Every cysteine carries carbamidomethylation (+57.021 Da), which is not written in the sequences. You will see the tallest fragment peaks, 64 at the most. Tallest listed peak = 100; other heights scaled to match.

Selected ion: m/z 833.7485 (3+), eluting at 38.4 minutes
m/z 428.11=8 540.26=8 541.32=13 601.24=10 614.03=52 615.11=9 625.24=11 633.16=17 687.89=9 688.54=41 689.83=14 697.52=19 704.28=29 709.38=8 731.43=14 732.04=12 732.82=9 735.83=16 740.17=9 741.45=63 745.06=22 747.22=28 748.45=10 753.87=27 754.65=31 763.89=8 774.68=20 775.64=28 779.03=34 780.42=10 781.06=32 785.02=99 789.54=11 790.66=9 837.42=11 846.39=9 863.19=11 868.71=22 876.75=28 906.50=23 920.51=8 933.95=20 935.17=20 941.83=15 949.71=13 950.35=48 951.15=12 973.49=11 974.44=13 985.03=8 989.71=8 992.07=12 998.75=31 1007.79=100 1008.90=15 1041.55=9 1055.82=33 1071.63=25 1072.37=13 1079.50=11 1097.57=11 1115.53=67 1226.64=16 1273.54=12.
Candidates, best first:
1. AAQSKDSSAPGSGEPRPKTEKELE, 0.99
Mods: none; Elemental formula: C103H171N31O41; Theoretical neutral mass: 2498.2249 Da; Precursor error: -0.5 ppm; Explained intensity: 41%; Bonds covered: 10 of 23; Protein: Valine--tRNA ligase (vas2, O75005); Location: 8-31; Residues whose order the peaks leave open: A1-Q3, A9-P10, G11-E14, P15-K21, E22-L23
Fragment matches: y10^2+ = 614.03, b7 = 688.54, b8 = 775.64, y14^2+ = 779.03, b23^3+ = 785.02, y16^2+ = 863.19, y7 or b18^2+ = 876.75, y18^2+ = 950.35, y19^2+ = 1007.79, b21^2+ = 1055.82, y20^2+ = 1071.63, y21^2+ = 1115.53

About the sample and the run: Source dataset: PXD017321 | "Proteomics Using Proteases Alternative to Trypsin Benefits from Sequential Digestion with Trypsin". Derived from Schizosaccharomyces pombe OY26. The instrument in this experiment was LTQ Orbitrap Elite; ions were fragmented by CID. Fragment masses are of low resolution, good to about 0.5 m/z.